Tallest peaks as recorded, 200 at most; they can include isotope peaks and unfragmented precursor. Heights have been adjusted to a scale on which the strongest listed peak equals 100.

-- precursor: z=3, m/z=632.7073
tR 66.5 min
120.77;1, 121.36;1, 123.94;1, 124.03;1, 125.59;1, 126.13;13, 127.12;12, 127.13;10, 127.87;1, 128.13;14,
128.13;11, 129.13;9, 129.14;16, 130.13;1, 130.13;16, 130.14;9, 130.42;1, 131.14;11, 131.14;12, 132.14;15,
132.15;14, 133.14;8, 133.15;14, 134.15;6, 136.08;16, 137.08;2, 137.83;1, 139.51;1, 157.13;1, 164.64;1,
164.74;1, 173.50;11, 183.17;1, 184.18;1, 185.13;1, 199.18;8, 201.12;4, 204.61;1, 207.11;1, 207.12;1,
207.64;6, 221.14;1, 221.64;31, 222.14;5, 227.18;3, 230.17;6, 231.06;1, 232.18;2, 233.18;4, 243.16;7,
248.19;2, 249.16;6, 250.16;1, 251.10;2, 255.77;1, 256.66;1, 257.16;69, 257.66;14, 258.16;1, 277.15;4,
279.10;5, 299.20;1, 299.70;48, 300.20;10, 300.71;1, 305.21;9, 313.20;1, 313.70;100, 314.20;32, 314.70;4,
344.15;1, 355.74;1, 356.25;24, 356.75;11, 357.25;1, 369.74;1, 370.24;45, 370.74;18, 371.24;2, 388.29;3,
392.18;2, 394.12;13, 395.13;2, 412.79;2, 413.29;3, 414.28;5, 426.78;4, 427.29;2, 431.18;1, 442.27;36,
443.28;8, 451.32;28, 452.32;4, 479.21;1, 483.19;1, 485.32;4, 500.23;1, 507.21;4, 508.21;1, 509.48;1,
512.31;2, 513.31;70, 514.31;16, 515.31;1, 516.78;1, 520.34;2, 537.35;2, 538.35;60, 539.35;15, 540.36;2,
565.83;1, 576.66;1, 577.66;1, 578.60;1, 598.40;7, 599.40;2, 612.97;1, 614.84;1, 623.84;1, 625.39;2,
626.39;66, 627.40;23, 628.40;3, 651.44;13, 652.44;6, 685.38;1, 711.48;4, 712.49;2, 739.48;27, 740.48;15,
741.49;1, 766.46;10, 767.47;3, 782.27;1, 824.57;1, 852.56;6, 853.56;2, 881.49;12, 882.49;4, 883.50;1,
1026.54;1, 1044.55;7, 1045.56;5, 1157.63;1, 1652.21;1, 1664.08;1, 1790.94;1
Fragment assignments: 451.32 = y1 +K(+304.21); 538.35 = y2 +S; 651.44 = y3 +L; 766.46 = y4 +D; 881.49 = y5 +D; 1044.55 = y6 +Y; 1157.63 = y7 +I; 442.27 = b1 +(+304.21)-H; 221.64 = b1^2; 513.31 = b2 +A; 257.16 = b2^2; 626.39 = b3 +L; 313.70 = b3^2; 739.48 = b4 +I; 370.24 = b4^2; 852.56 = b5 +I; 426.78 = b5^2; 565.83 = b7^2 +YD; 520.34 = y2-18; 1026.54 = y6-18; 414.28 = a1; 485.32 = a2; 598.40 = a3; 711.48 = a4; 824.57 = a5; 157.13 = int AL-28; 185.13 = int AL; 199.18 = int LI-28; 201.12 = int LS; 227.18 = int LI; 231.06 = int DD; 249.16 = int IY-28; 251.10 = int YD-28; 277.15 = int IY; 279.10 = int YD; 344.15 = int DDL; 392.18 = int IYD; 394.12 = int YDD; 431.18 = int DDLS; 507.21 = int IYDD; 136.08 = immonium Y; 305.21 = intact tag; 126.13 = reporter ion; 127.12 = reporter ion; 127.13 = reporter ion; 128.13 = reporter ion; 128.13 = reporter ion; 129.13 = reporter ion; 129.14 = reporter ion; 130.13 = reporter ion; 130.13 = reporter ion; 130.14 = reporter ion; 131.14 = reporter ion; 131.14 = reporter ion; 132.14 = reporter ion; 132.15 = reporter ion; 133.14 = reporter ion; 133.15 = reporter ion; 134.15 = reporter ion; 137.08 = immonium Y isotope; 222.14 = b1^2 isotope; 250.16 = int IY-28 isotope; 257.66 = b2^2 isotope; 258.16 = b2^2 2nd isotope; 314.20 = b3^2 isotope; 314.70 = b3^2 2nd isotope; 370.74 = b4^2 isotope; 371.24 = b4^2 2nd isotope; 395.13 = int YDD isotope; 427.29 = b5^2 isotope; 443.28 = b1 isotope; 452.32 = y1 isotope; 508.21 = int IYDD isotope; 514.31 = b2 isotope; 515.31 = b2 2nd isotope; 539.35 = y2 isotope; 540.36 = y2 2nd isotope; 599.40 = a3 isotope; 627.40 = b3 isotope; 628.40 = b3 2nd isotope; 652.44 = y3 isotope; 712.49 = a4 isotope; 740.48 = b4 isotope; 741.49 = b4 2nd isotope; 767.47 = y4 isotope; 853.56 = b5 isotope; 882.49 = y5 isotope; 883.50 = y5 2nd isotope; 1045.56 = y6 isotope
Assignment: (+304.21)-HALIIYDDLSK(+304.21)
Confidence: 0.99
Modified residues: a TMTpro tag on the N-terminus and a TMTpro tag on K11; Molecular formula: C75[13C]14H144N16[15N]4O24; Bond coverage: 10 of 10; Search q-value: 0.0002; Neutral mass: 1895.100 Da

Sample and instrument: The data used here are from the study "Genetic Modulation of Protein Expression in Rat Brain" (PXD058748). This sample is of Rattus norvegicus origin. Experimental condition: material: whole brain. Protein digestion was performed with trypsin. Peptides were fragmented with HCD and the spectra were recorded on Orbitrap Fusion.